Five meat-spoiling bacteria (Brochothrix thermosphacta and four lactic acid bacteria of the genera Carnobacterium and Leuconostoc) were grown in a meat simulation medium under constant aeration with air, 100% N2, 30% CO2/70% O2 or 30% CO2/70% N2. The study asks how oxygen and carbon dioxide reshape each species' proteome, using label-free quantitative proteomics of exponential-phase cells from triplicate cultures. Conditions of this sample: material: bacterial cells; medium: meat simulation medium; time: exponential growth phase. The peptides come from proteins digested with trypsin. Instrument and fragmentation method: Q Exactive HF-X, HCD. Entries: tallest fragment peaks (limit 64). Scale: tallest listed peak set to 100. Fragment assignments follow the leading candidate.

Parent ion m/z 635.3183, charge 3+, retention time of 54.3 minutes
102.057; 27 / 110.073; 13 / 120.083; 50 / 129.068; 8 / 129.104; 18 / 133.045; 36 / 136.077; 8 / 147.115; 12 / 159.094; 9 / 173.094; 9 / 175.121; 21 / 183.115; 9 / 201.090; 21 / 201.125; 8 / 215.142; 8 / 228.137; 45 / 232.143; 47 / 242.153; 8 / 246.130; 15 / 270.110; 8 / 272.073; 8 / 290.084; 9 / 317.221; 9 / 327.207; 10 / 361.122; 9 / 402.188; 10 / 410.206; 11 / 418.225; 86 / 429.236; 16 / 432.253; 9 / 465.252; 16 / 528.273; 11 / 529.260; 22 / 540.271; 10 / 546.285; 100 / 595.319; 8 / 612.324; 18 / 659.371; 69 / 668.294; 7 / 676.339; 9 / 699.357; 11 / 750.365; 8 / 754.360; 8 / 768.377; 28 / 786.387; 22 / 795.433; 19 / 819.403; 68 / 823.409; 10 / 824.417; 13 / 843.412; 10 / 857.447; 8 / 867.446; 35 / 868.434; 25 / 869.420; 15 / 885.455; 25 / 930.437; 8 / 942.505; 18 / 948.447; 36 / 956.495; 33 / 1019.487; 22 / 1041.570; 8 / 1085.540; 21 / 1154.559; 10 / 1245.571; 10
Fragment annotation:
y(1) +R: 175.121
y(2) +G: 232.143
y(3) +W: 418.225
y(4) +Q: 546.285
y(5) +L: 659.371
y(6) +C(+57.02): 819.403
y(6)^2+: 410.206
y(7) +E: 948.447
y(8) +A: 1019.487
b(4): 465.252
b(5) +F: 612.324
b(6) +S: 699.357
b(7) +S: 786.387
b(8) +V: 885.455
b(9) +A: 956.495
b(10) +E: 1085.540
b(11) +C(+57.02): 1245.571
y(4)-H2O: 528.273
y(4)-NH3: 529.260
y(7)-H2O: 930.437
b(7)-H2O: 768.377
b(8)-H2O: 867.446
a(2): 201.125
int AE-CO: 173.094
int AE: 201.090
int LQ: 242.153
int EC(+57.02)-H2O: 272.073
int EC(+57.02): 290.084
int AEC(+57.02): 361.122
int C(+57.02)LQ: 402.188
Imm-E: 102.057
Imm-H: 110.073
Imm-F: 120.083
Imm-C(cam): 133.045
Imm-W: 159.094
Best candidate: IDVHFSSVAEC(+57.02)LQWGR, probability 99%
Modified residues: carbamidomethylation on C11
Molecular formula: C84H126N24O25S
Monoisotopic mass: 1902.9047 Da
Matched intensity: 72%
Bonds covered: 12 of 15
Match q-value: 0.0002
Protein: 3D domain-containing protein (RAK27_02780, A0AAW9JVB1)
Neutral mass: 1902.933 Da
Stretches of unproven order: I1-H4